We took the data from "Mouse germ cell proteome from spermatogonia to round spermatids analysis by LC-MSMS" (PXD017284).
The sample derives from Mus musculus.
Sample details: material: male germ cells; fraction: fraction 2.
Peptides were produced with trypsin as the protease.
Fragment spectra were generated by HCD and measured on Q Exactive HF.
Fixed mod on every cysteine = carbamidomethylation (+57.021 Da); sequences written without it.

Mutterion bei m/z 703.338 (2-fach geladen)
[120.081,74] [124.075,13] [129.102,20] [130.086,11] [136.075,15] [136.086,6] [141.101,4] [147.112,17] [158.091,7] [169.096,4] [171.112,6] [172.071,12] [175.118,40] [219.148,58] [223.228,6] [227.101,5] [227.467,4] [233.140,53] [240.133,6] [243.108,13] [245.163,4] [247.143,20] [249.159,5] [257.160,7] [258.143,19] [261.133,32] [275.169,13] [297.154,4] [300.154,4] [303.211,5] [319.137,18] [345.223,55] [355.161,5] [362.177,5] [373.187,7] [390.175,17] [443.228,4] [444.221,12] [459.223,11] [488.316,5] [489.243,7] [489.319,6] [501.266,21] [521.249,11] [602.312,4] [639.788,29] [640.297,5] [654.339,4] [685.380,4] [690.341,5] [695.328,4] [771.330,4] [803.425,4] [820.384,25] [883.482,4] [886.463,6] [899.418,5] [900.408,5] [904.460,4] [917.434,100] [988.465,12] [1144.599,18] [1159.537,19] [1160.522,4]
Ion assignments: {"147.112": "y1 +K", "820.384": "y7", "917.434": "y8 +P", "459.223": "y8 2+", "988.465": "y9 +A", "1159.537": "y11 +GN", "247.143": "b2 +VF", "489.243": "b5 +GNA", "129.102": "y1-H2O", "130.086": "y1-NH3", "258.143": "y2-H2O", "899.418": "y8-H2O", "900.408": "y8-NH3", "219.148": "a2", "141.101": "internal-AP-CO", "169.096": "internal-AP", "172.071": "internal-GN", "243.108": "internal-GNA", "319.137": "internal-FGN", "390.175": "internal-FGNA", "120.081": "Imm-F"}
Rank 1: VFGNAPPNTMTEK
How sure: confident, 99%
Other possibilities: none in contention
Formula: C61H96N16O20S
Calculated monoisotopic mass: 1404.6708 Da
Intensity explained: 50%
Protein: WD repeat and FYVE domain-containing protein 3 (Wdfy3, Q6VNB8)
Residues: 61-73
Organism: Mus musculus